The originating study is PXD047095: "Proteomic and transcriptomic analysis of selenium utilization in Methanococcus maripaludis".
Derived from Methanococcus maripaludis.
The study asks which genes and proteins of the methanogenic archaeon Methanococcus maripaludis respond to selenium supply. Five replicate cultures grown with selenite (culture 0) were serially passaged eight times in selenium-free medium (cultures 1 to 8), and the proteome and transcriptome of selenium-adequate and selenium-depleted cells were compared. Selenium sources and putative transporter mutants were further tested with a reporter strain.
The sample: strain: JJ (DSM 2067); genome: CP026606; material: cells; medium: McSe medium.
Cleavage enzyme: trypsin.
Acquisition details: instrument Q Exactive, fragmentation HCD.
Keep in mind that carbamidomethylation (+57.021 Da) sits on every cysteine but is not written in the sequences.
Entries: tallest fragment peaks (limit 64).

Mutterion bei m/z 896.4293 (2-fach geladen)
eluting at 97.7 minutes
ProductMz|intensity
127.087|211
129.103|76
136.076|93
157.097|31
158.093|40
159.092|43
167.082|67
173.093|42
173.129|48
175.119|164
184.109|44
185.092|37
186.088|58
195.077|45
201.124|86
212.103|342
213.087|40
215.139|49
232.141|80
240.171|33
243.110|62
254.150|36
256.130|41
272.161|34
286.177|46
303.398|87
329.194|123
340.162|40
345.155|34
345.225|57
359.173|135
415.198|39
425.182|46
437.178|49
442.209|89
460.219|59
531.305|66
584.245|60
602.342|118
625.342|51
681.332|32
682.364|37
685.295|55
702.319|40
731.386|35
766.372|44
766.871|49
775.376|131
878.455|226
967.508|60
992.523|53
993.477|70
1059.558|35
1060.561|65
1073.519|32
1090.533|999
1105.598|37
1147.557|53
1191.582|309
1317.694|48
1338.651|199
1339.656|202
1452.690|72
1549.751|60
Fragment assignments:
1090.53: y_9
212.10: NP internal
1191.58: y_10
878.46: y_7
1339.66: y_11 isotope
1338.65: y_11
175.12: y_1
359.17: PNF internal
775.38: y_13^2
602.34: y_5
232.14: y_2
1452.69: y_12
993.48: y_8
531.31: y_4
243.11: b_3
1549.75: y_13
584.25: b_6-NH3
460.22: PNFT internal
186.09: AN internal
345.23: y_3
685.30: b_7-NH3
437.18: b_5-NH3
766.87: y_13-NH3^2
184.11: NP-CO internal
766.37: y_13-H2O^2
159.09: imm(W)
340.16: b_4
213.09: PD internal
702.32: b_7
158.09: y_1-NH3
185.09: PD-CO internal
731.39: y_6
Candidate sequences:
1. GANPNFTPDFEAWLGR - confident, 99%
PTMs: none